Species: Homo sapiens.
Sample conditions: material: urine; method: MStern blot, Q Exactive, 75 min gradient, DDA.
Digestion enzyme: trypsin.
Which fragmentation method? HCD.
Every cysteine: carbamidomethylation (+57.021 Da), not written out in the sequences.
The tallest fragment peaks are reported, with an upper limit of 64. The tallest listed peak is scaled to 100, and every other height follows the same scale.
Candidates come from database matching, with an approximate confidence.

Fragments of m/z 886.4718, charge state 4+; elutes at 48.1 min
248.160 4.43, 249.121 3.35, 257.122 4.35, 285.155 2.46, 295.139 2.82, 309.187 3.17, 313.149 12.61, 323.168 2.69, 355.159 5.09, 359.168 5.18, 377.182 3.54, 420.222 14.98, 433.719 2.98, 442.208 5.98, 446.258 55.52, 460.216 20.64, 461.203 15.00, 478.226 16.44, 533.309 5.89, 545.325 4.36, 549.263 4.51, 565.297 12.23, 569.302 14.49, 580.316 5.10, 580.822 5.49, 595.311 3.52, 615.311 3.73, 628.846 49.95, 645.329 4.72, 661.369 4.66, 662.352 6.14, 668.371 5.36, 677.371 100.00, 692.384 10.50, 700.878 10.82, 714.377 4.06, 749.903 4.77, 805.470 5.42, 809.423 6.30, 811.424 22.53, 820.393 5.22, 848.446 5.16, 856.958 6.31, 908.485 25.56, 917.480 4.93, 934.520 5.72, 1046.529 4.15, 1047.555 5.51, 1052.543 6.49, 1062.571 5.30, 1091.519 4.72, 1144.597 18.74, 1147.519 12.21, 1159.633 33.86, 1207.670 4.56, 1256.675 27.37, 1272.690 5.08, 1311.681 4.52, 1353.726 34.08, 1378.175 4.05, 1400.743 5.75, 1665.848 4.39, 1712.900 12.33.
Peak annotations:
y2 248.160
TF internal 249.121
QQ internal 257.122
QPS-H2O internal 295.139
QPS internal 313.149
PPQ internal 323.168
PQE internal 355.159
b3-H2O 359.168
b3 377.182
PPPQ internal 420.222
y4 446.258
b4-H2O 460.216
b4-NH3 461.203
b4 478.226
y5 545.325
PPPQE internal 549.263
PPQEI internal 565.297
y10²⁺ 580.316
y10²⁺+i 580.822
PQEIF internal 615.311
y11²⁺ 628.846
y12-H2O²⁺ 668.371
y12²⁺ 677.371
y6 692.384
PQEIFV internal 714.377
y7 805.470
y8-NH3 917.480
y8 934.520
y9 1062.571
y10 1159.633
y11 1256.675
y12 1353.726
y15 1665.848
Suggested sequence: QTFTPPPQLQQQQVKQPSQPPPQEIFVPTTK
Confidence: highly likely, 90%
Lower-ranked matches: -
PTMs: none
Elemental formula: C161H252N42O48
Mass error: +0.3 ppm
From protein: Small proline-rich protein 3 (SPRR3, Q9UBC9)
Taxon: Homo sapiens
Neutral mass: 3541.858 Da
Residues the ladder does not order: Q1-F3, P5-Q16, P17-Q19, P28-T29, T30-K31